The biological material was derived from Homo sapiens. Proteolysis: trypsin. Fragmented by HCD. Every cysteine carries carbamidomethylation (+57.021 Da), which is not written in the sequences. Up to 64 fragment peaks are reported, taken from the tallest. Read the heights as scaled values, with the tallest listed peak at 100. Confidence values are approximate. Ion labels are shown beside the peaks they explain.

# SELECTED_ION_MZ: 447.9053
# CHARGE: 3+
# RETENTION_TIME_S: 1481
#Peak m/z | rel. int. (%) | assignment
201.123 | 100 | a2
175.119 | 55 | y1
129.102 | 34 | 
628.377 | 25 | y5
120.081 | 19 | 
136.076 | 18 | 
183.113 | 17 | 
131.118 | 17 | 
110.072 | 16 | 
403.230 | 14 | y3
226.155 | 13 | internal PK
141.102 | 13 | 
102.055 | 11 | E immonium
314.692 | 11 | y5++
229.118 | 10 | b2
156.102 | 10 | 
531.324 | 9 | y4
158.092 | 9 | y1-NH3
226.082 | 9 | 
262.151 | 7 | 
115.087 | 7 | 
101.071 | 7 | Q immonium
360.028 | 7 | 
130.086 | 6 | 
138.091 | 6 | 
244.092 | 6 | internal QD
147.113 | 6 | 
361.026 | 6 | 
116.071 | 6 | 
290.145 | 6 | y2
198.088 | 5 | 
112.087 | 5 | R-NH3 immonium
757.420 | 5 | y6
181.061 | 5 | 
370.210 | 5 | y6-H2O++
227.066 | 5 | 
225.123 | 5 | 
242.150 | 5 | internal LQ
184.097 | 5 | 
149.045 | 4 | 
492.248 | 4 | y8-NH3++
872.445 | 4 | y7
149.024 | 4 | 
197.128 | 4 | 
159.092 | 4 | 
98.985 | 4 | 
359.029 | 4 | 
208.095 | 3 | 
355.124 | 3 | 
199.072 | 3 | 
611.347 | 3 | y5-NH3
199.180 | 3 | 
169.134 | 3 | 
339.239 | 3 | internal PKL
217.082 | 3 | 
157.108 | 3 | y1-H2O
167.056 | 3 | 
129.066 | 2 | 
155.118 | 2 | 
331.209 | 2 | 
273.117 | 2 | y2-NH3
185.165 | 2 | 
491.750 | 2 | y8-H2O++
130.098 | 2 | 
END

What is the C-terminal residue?
R (arginine).

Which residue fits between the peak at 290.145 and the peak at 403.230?
The observed gap, 113.085, agrees with the residue mass of leucine or isoleucine (L/I), 113.084.

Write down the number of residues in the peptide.
11 residues long.

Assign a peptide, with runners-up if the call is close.
DLLQDEPKLDR
Assignment confidence: 0.99
Also possible: n/a

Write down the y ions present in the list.
y1, y2, y3, y4, y5, y6 and y7.

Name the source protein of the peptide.
Vacuolar protein sorting-associated protein 37D (VPS37D, Q86XT2), residues 29 to 39.

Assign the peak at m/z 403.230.
At m/z 403.230: y3, corresponding to the last 3 residues (LDR), charge 1+.